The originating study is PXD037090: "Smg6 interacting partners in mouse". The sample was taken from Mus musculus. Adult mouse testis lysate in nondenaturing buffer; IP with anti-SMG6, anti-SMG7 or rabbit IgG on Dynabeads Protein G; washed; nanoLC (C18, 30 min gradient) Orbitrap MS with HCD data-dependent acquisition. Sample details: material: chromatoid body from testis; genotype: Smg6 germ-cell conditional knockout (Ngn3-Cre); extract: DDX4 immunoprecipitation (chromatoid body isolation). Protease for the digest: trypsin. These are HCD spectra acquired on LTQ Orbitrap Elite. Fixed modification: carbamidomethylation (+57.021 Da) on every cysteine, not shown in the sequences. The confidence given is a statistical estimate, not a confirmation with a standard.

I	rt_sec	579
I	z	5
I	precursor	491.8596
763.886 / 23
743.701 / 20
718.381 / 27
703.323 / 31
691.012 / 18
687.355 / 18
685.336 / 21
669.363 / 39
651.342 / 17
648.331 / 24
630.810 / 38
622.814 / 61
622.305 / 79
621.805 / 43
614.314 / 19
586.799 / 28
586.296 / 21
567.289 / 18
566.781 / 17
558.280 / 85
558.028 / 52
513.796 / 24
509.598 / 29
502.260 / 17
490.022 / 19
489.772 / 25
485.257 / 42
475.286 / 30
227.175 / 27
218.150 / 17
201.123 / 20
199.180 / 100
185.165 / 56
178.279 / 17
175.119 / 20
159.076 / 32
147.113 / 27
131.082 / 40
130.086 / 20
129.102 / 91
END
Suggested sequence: LLSAESKAEPEKSSETVGHASVAK
Probability: 0.90
Elemental formula: C104H175N29O39; Mass error: +0.6 ppm; Intensity explained: 36%; Bonds covered: 8 of 23; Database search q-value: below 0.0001; Source protein: Serine/threonine-protein kinase 33 (Stk33, Q924X7); Position in protein: 453-476; Protein's organism: Mus musculus; Observed mass: 2454.262 Da; Stretches of unproven order: S3-A4, E5-E9, P10-K12, S13-V17, G18-H19, A20-V22
Fragment ions:
| m/z | ion |
|---|---|
| 199.18 | a2+ |
| 129.10 | y1-H2O+ |
| 669.36 | y7+ |
| 475.29 | y5+ |
| 509.60 | y15+++ |
| 586.80 | y12++ |
| 147.11 | y1+ |
| 227.18 | b2+ |
| 763.89 | y15++ |
| 201.12 | y2-NH3+ |
| 130.09 | y1-NH3+ |
| 743.70 | y22+++ |
| 691.01 | y20+++ |
| 218.15 | y2+ |